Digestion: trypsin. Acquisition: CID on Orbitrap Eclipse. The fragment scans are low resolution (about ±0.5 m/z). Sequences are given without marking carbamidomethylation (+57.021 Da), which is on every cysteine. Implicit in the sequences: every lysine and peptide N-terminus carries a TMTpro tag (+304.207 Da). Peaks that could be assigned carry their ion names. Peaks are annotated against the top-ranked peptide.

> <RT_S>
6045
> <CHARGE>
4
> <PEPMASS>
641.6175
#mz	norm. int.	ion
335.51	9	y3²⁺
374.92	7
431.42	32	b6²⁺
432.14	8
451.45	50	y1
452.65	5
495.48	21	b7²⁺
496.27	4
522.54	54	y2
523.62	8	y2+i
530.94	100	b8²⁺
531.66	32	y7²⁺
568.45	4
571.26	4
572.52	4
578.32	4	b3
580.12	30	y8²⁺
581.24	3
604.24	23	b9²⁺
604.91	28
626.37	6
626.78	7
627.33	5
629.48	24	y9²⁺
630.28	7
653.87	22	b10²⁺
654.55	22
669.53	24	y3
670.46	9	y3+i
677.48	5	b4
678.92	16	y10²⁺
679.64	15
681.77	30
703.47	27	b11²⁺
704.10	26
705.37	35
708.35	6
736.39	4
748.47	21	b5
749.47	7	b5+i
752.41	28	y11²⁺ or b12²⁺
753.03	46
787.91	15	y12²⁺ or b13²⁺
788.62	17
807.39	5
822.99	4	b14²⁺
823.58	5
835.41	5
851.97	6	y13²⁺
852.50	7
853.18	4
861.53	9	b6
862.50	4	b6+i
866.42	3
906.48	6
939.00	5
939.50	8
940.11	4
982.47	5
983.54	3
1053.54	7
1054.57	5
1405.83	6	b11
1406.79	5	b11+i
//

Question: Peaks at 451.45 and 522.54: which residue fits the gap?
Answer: Spacing 71.09 -> alanine (A), residue mass 71.04.

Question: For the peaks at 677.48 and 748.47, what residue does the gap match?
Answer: The residue mass of alanine (A) is 71.04, which matches the gap of 70.99.

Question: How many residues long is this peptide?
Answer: Peptide length = 19 residues.

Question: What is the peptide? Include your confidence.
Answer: TGDVALQAFVVPAASYFAK, 0.99

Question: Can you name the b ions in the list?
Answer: b3, b4, b5, b6, b7, b8, b9, b10, b11 and b14.

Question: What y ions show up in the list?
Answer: y1, y2, y3, y7, y8, y9, y10 and y13.